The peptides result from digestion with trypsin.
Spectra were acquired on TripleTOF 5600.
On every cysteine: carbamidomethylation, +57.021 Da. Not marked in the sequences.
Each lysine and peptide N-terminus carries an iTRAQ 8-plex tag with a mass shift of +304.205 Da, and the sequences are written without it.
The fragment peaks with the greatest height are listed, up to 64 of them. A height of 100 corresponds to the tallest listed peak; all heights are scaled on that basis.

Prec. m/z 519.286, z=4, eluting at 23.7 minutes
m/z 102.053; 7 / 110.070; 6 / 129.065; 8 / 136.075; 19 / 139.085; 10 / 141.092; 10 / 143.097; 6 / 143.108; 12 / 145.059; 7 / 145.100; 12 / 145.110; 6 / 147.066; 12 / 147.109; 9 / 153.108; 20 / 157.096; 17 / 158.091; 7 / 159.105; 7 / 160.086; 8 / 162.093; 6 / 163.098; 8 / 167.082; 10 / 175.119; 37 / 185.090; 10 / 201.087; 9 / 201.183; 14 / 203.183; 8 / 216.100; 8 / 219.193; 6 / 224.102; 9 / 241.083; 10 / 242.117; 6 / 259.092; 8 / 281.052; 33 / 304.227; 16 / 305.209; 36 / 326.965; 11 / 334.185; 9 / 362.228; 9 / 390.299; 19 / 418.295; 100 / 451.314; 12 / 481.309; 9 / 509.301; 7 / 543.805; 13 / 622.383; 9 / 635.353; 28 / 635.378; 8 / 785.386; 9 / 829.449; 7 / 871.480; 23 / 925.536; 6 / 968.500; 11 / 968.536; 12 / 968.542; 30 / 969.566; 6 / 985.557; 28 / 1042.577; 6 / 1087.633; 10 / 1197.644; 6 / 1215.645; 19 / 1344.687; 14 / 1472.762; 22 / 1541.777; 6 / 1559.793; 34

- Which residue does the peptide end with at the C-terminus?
  R, arginine.

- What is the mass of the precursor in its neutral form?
  Multiplying (m/z − 1.00728) by 4 gives a neutral mass of 2073.115 Da.

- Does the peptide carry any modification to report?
  None to report.

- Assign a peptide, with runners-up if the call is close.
  LPSGAEETPPRPSLYR (99%)

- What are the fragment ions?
  129.065 internal GA, 136.075 imm Y, 145.059 internal SG, 157.096 internal PS-CO, 158.091 y1-NH3, 167.082 internal PS-H2O, 175.119 y1, 185.090 internal PS, 201.087 internal AE, 216.100 internal SGA, 241.083 internal EE-H2O, 259.092 internal EE, 390.299 a1, 418.295 b1, 543.805 y9++, 635.353 y5, 871.480 y7-NH3, 968.536 y8-NH3, 985.557 y8, 1197.644 y10-H2O, 1215.645 y10, 1344.687 y11, 1472.762 y13, 1541.777 y14-H2O, 1559.793 y14

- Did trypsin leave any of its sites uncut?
  None were missed.

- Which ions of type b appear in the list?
  b1.